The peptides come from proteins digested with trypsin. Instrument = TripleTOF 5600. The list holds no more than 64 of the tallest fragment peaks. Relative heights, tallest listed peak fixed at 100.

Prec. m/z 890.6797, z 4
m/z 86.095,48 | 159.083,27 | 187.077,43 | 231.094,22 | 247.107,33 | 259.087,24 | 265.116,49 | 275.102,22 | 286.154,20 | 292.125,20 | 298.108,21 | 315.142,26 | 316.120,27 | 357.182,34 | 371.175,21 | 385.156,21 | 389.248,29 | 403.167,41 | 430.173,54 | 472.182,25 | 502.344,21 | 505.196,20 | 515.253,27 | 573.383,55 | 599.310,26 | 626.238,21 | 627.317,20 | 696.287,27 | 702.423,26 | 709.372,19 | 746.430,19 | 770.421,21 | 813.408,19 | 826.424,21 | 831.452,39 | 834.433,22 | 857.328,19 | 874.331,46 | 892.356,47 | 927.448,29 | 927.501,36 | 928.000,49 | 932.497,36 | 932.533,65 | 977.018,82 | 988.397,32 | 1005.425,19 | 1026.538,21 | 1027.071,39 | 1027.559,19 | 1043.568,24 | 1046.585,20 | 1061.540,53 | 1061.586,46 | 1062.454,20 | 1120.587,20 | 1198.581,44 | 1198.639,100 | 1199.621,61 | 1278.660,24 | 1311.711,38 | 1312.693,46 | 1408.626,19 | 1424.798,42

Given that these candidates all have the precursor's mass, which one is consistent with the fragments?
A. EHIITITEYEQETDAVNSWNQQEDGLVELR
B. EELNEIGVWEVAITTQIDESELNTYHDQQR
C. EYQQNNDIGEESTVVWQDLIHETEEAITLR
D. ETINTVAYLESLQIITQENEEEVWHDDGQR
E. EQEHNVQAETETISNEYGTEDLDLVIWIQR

EYQQNNDIGEESTVVWQDLIHETEEAITLR, option C.

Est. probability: 99%
Assignments: {"977.018": "y16++", "573.383": "y5", "430.173": "WQD internal", "1061.540": "y9", "265.116": "a2", "86.095": "imm. L/I", "892.356": "b7", "874.331": "b7-H2O", "1424.798": "y12", "403.167": "b3-H2O", "831.452": "y7", "1311.711": "y11", "932.497": "y8", "988.397": "b8-NH3", "389.248": "y3", "702.423": "y6", "472.182": "QNND internal", "834.433": "y14++", "275.102": "b2-H2O", "502.344": "y4", "770.421": "y13++", "1026.538": "y17++", "1120.587": "y19++", "1062.454": "b9", "1005.425": "b8"}